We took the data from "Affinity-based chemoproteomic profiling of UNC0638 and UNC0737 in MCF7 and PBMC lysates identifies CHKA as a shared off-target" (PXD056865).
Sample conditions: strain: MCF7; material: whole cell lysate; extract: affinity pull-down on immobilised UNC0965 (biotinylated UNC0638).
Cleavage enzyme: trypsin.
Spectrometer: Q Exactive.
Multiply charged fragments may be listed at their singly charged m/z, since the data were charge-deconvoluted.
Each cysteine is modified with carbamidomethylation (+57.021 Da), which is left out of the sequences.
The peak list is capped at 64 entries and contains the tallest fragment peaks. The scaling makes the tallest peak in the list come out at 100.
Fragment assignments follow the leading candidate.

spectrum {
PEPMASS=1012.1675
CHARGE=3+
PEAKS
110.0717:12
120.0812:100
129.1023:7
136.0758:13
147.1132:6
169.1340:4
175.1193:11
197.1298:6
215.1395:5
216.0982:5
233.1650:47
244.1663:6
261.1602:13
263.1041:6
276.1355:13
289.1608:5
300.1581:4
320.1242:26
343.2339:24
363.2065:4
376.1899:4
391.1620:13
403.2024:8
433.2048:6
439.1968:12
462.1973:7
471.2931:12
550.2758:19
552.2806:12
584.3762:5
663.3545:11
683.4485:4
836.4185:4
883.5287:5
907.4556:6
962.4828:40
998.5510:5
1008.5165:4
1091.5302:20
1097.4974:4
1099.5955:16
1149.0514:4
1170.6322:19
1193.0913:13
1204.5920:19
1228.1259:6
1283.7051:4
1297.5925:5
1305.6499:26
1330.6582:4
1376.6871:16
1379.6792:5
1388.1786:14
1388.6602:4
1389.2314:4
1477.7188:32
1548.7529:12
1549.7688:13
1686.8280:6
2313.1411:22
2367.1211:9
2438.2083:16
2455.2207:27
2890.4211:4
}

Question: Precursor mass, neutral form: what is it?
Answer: Neutral mass = 3 × (m/z − 1.00728) = 3033.481 Da.

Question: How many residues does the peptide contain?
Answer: Residue count: 28.

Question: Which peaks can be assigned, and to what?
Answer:
m/z 175.1193: y1 +R
m/z 289.1608: y2 +N
m/z 403.2024: y3 +N
m/z 550.2758: y4 +F
m/z 663.3545: y5 +I
m/z 962.4828: y8 +GNQ
m/z 1091.5302: y9 +E
m/z 1204.5920: y10 +L
m/z 1305.6499: y11 +T
m/z 1376.6871: y12 +A
m/z 1477.7188: y13 +T
m/z 1548.7529: y14 +A
m/z 2313.1411: y21
m/z 2455.2207: y23 +AA
m/z 1228.1259: y23^2+
m/z 261.1602: b2 +IF
m/z 376.1899: b3 +D
m/z 433.2048: b4 +G
m/z 2438.2083: y23-17
m/z 907.4556: b18-17^2+
m/z 233.1650: a2
m/z 197.1298: int. IT-18
m/z 215.1395: int. IT
m/z 216.0982: int. TN
m/z 263.1041: int. FD
m/z 276.1355: int. GFA
m/z 320.1242: int. FDG
m/z 391.1620: int. DGFA
m/z 110.0717: immonium H
m/z 120.0812: immonium F
m/z 1549.7688: y14 isotope

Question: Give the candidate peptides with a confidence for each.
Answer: IFDGFAAGIEITNHATATLEGNQIFNNR [99%]

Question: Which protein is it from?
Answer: F-box only protein 11 (FBXO11, Q86XK2), residues 773 to 800.

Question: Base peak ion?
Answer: For m/z 120.0812, the assignment is immonium F: the immonium ion of phenylalanine.

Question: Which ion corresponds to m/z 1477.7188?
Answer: m/z: 1477.7188 | Ion: y13 | Description: the last 13 residues (TATLEGNQIFNNR), charge 1+

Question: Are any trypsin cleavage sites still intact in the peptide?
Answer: No missed cleavages.